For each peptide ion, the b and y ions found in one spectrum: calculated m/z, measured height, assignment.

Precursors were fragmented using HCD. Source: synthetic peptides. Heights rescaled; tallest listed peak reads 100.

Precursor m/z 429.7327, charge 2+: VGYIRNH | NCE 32
156.0768: 81.98 [y_1]
157.0972: 9.00 [b_2]
351.6877: 13.00 [y_5++]
380.1985: 21.00 [y_6++]
426.2208: 22.00 [y_3]
539.3049: 35.01 [y_4]
702.3682: 33.01 [y_5]
703.3886: 18.01 [b_6]
759.3896: 100.00 [y_6]

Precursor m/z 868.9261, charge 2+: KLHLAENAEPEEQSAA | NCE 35
161.0921: 11.00 [y_2]
242.1863: 5.00 [b_2]
248.1241: 7.00 [y_3]
376.1827: 7.00 [y_4]
379.2452: 17.00 [b_3]
439.2481: 6.00 [b_8++]
492.3293: 18.99 [b_4]
503.7694: 12.00 [b_9++]
505.2253: 2.00 [y_5]
552.2958: 8.00 [b_10++]
563.3664: 15.00 [b_5]
616.8171: 11.00 [b_11++]
681.3384: 10.00 [b_12++]
692.4090: 16.00 [b_6]
731.3206: 18.01 [y_7]
745.3677: 6.00 [b_13++]
748.3366: 3.00 [y_14++]
788.8837: 4.00 [b_14++]
806.4519: 11.00 [b_7]
824.4023: 2.00 [b_15++]
877.4890: 22.00 [b_8]
1006.5316: 100.00 [b_9]
1103.5844: 3.00 [b_10]
1232.6270: 10.00 [b_11]
1361.6696: 8.00 [b_12]
1489.7281: 2.00 [b_13]

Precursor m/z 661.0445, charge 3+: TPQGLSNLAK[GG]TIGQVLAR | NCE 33
175.1190: 7.00 [y_1]
199.1077: 5.00 [b_2]
246.1561: 8.00 [y_2]
327.1663: 2.00 [b_3]
359.2401: 10.00 [y_3]
384.1878: 3.00 [b_4]
458.3085: 10.00 [y_4]
497.2718: 5.00 [b_5]
550.3328: 8.00 [y_9++]
562.8066: 2.00 [b_10++]
584.3038: 3.00 [b_6]
585.8513: 2.00 [y_10++]
586.3671: 14.00 [y_5]
613.3304: 4.00 [b_11++]
643.3886: 100.00 [y_6]
698.3468: 13.00 [b_7]
742.9308: 2.00 [y_13++]
756.4727: 52.00 [y_7]
799.4728: 3.00 [y_14++]
811.4308: 14.00 [b_8]
827.9836: 3.00 [y_15++]
857.5203: 68.02 [y_8]
882.4680: 18.01 [b_9]
1099.6582: 15.00 [y_9]
1124.6058: 4.00 [b_10]
1170.6953: 9.00 [y_10]

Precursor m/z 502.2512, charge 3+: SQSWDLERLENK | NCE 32
147.1128: 22.00 [y_1]
216.0979: 52.98 [b_2]
261.1557: 37.99 [y_2]
303.1299: 8.00 [b_3]
390.1983: 4.00 [y_3]
394.7167: 5.00 [y_6++]
451.2587: 29.00 [y_7++]
503.2824: 8.00 [y_4]
508.7722: 32.01 [y_8++]
601.8118: 33.01 [y_9++]
645.3279: 100.00 [y_10++]
659.3835: 11.00 [y_5]
788.4261: 15.00 [y_6]
901.5101: 20.00 [y_7]
1016.5371: 43.99 [y_8]